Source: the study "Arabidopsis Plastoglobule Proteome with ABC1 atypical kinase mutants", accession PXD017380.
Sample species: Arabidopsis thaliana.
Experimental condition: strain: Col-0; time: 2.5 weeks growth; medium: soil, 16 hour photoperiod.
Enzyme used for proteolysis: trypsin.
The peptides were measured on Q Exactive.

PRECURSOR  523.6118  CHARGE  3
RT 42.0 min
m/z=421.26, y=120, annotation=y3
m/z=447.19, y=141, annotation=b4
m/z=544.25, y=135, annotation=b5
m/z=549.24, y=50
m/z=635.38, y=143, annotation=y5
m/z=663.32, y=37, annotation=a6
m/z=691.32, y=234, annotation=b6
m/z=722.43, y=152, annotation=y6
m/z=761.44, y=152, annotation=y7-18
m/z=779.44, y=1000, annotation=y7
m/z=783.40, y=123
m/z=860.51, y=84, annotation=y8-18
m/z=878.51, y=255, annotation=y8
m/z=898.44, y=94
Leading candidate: IMSDPFVGSLTFVR
Estimated confidence: 99%
Also possible: none
Monoisotopic mass: 1567.8069 Da; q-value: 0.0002; Observed mass: 1567.814 Da; Residues the ladder does not order: I1-D4, L10-T11, F12-R14